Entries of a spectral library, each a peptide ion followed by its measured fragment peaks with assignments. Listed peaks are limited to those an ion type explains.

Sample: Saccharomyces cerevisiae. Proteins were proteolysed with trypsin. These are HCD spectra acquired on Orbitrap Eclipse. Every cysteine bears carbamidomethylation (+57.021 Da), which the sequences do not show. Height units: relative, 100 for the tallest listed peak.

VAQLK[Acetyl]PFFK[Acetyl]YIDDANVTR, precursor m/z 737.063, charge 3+
175.120   24 = y1
299.173   21 = b3
412.257   24 = b4
560.317   24 = y5
562.304   29 = internal K[Acetyl]PFF
582.363   37 = b5
675.343   45 = y6
790.370   100 = y7
903.455   71 = y8
958.500   12 = b16-18^2
973.554   12 = b8
1066.517   82 = y9
1236.624   17 = y10
Estimated confidence: strong

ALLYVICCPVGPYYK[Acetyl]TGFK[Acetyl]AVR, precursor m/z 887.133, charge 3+
157.134   12 = a2
175.119   24 = y1
185.129   15 = b2
233.129   14 = internal PY-28
261.124   12 = internal PY
290.187   19 = internal FK[Acetyl]-28
298.213   30 = b3
318.146   8 = internal GPY
318.181   11 = internal FK[Acetyl]
321.069   11 = internal CC
334.177   11 = internal YK[Acetyl]
345.225   15 = y3
357.159   9 = internal CPV
433.283   9 = a4
461.276   16 = b4
515.328   17 = y4
560.345   21 = b5
662.400   10 = y5
707.382   8 = y11^2
719.421   56 = y6
820.469   100 = y7
833.954   16 = y14^2
990.574   50 = y8
993.493   10 = b8
1153.638   32 = y9
1316.708   27 = y10
1413.758   24 = y11
1470.777   42 = y12
1666.900   22 = y14
Estimated confidence: strong

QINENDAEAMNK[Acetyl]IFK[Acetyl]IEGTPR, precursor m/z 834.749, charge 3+
175.119   13 = y1
214.156   11 = a2
244.093   7 = internal NE
255.146   6 = y2-17
272.172   28 = y2
285.157   8 = internal NK[Acetyl]
318.182   12 = internal FK[Acetyl]
339.167   6 = b3-17
373.220   8 = y3
430.242   27 = y4
541.275   6 = y5-18
559.285   38 = y5
672.369   42 = y6
691.806   9 = b12-18^2
692.307   9 = b12-18^2+i
697.282   8 = b6-17
842.475   32 = y7
896.377   6 = b8-18
897.366   7 = b8-17
914.387   6 = b8
968.403   7 = b9-17
985.425   8 = b9
989.544   100 = y8
1102.627   43 = y9
1230.515   10 = b11
1272.736   9 = y10
1386.779   11 = y11
Estimated confidence: strong

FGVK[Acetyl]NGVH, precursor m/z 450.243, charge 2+
110.072   16 = imm(H)
120.081   100 = imm(F)
126.092   37 = imm(K(ac)-17)
156.077   61 = y1
177.103   13 = a2
205.098   22 = b2
304.163   25 = b3
312.168   14 = y3
342.178   10 = internal K[Acetyl]NG
426.211   21 = y4
441.246   10 = internal GVK[Acetyl]N
596.316   43 = y5
695.385   10 = y6
752.404   33 = y7
Estimated confidence: very strong

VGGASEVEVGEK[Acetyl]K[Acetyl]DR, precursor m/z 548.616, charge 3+
143.118   13 = imm(K(ac))
157.097   5 = b2
175.120   11 = y1
187.072   4 = internal GE
201.124   5 = internal EV-28
214.119   4 = b3
217.083   5 = internal SE
229.119   5 = internal EV
285.157   7 = b4
290.147   11 = y2
315.683   9 = y4^2
408.715   8 = y6^2
458.249   8 = y7^2
460.253   24 = y3
473.237   5 = a6
483.221   12 = b6-18
501.232   17 = b6
582.290   5 = b7-18
600.300   10 = b7
630.358   29 = y4
711.331   7 = b8-18
729.343   16 = b8
759.401   17 = y5
798.411   5 = y6-18
816.422   100 = y6
915.491   30 = y7
1026.521   5 = y8-18
1044.533   18 = y8
1143.602   5 = y9
Estimated confidence: strong